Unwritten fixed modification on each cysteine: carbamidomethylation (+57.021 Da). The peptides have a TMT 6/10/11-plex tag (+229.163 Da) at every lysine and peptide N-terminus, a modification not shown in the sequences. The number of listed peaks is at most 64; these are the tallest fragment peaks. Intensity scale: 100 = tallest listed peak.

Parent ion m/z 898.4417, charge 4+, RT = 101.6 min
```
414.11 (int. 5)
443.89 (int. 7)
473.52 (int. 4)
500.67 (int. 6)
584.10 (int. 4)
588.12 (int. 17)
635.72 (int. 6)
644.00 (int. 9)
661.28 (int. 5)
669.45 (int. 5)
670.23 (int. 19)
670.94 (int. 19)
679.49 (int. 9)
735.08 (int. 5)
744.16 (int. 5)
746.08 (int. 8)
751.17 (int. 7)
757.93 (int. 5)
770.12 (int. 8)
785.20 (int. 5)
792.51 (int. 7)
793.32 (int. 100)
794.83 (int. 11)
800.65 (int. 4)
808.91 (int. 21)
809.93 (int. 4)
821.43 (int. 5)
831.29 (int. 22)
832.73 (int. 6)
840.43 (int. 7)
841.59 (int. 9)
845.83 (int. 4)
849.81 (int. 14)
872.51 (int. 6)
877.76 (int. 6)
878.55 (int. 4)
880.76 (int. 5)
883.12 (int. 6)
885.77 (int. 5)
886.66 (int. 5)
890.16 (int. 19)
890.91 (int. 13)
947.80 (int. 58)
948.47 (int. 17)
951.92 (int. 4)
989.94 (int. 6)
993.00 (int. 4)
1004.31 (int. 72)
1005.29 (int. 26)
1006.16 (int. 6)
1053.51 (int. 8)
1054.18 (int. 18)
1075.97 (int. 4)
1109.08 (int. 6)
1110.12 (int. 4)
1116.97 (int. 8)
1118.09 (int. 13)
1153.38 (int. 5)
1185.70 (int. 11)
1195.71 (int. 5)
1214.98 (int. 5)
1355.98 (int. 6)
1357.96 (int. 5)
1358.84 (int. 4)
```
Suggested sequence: PGWFNPQETAQVLDYDYYGAYGNQAHK
ID confidence: very strong, 99%
Formula: C160[13C]8H234N38[15N]2O48
Theoretical neutral mass: 3589.7308 Da
Error: +1.9 ppm
Explained intensity: 46%
Backbone bonds with an ion: 8 of 26
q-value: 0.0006
Precursor neutral mass: 3589.738 Da
Order not fixed by the main ion series: P1-N5, P6-E8, Y15-K27
Fragment ions: 644.00 [b9++], 679.49 [b10++], 793.32 [b12++], 831.29 [b5], 849.81 [b13++], 890.16 [y13++], 947.80 [y14++], 1004.31 [y15++], 1053.51 [y16++], 1153.38 [y18++], 1185.70 [b8], 1357.96 [b10], 1358.84 [b10 M+1]

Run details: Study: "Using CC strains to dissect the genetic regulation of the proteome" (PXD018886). Taxon: Mus musculus. Sample conditions: material: liver; strain: Collaborative Cross inbred strains (mixed); mixed: 10 Collaborative Cross mice of both sexes plus pooled reference channel. Cleaved with trypsin. These are CID spectra acquired on Orbitrap Fusion Lumos. MS2 resolution: low (0.5 m/z tolerance).